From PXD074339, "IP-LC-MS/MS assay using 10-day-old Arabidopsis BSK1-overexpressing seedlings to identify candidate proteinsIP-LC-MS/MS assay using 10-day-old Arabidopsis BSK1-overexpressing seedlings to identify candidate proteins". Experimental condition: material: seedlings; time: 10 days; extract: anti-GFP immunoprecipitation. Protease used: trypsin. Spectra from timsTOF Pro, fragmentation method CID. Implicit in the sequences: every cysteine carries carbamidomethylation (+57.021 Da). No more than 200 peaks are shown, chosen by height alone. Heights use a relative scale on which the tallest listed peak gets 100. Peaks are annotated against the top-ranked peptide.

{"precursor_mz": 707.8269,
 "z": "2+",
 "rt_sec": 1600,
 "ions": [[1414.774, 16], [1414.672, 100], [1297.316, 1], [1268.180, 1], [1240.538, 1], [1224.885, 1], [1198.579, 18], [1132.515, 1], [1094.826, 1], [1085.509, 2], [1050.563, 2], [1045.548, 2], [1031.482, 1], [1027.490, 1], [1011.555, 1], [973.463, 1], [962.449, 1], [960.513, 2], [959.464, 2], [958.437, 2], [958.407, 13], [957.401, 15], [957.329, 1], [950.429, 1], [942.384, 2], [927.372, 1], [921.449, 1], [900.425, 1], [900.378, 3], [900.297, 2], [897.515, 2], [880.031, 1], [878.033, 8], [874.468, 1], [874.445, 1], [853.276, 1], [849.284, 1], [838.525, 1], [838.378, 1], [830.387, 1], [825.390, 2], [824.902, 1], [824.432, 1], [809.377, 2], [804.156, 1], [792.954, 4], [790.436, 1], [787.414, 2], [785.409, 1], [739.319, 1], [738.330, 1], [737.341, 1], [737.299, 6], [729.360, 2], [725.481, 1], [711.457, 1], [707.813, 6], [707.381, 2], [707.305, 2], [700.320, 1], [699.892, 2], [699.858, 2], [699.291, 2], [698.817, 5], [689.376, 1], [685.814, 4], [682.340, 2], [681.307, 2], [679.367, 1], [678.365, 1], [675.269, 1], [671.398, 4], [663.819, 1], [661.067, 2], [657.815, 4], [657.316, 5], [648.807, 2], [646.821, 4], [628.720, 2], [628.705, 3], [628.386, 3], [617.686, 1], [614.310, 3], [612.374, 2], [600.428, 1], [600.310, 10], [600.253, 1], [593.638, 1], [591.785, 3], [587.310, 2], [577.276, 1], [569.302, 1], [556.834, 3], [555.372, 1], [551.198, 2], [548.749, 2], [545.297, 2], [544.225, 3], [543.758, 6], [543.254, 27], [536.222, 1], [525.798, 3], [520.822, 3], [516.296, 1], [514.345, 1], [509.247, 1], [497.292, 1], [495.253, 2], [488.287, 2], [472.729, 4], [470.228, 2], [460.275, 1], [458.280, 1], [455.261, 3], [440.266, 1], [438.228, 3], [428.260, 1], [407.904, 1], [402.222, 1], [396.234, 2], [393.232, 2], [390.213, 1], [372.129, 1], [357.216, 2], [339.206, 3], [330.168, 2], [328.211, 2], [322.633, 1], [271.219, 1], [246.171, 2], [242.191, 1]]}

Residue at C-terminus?
Arginine, i.e. R.

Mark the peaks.
577.28 = y4+, 737.30 = y5+ +C, 900.38 = y6+ +Y, 957.40 = y7+ +G, 1085.51 = y8+ +K, 543.25 = y8++, 1198.58 = y9+ +L, 657.32 = y10++ +D, 330.17 = b3+ +TDL, 678.37 = b6+ +KGY, 838.38 = b7+ +C, 1240.54 = b10+ +ESW, 698.82 = prec-H2O++, 357.22 = int. DLK, 543.76 = y8++ M+1, 657.82 = y10++ M+1, 958.41 = y7+ M+1

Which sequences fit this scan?
TDLKGYCESWR
Confidence in the match: 99%

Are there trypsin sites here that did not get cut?
The sequence shows 1: after K4.

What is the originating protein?
(thale cress) hypothetical protein (AXX17_At1g03340, A0A178WEF3), residues 49 to 59.

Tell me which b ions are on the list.
b3, b6, b7 and b10.